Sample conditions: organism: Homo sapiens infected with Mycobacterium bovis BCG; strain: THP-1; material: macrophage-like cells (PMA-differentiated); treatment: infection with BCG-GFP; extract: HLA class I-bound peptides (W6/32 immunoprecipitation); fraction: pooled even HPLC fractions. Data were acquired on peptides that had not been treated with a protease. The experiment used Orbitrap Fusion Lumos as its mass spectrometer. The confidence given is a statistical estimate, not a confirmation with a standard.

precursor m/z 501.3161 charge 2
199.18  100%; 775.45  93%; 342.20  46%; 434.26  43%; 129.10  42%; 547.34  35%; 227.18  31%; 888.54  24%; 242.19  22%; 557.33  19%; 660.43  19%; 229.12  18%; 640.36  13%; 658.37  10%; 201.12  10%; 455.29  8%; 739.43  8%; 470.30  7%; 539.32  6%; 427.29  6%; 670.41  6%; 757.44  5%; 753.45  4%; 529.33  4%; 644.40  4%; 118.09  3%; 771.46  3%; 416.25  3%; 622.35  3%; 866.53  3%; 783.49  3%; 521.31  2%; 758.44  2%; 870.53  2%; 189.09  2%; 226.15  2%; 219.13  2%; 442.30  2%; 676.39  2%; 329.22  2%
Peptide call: LLDIIKSTV
Match probability: 0.99
Modifications: none | Cleavages seen: 7 of 8 | Source protein: Polyphosphoinositide phosphatase (FIG4, Q92562) | Residues: 234-242 | Observed mass: 1000.618 Da
Peak annotations: 118.09: y(1), 189.09: internal-ST, 199.18: a(2), 201.12: y(2)-H2O, 219.13: y(2), 227.18: b(2), 229.12: internal-LD, 242.19: internal-IK, 329.22: internal-IKS, 342.20: b(3), 416.25: y(4)-H2O, 427.29: a(4), 434.26: y(4), 442.30: internal-IIKS, 455.29: b(4), 470.30: internal-DIIK, 529.33: y(5)-H2O, 547.34: y(5), 660.43: y(6), 757.44: y(7)-H2O, 775.45: y(7), 783.49: b(7), 866.53: b(8)-H2O, 870.53: y(8)-H2O, 888.54: y(8)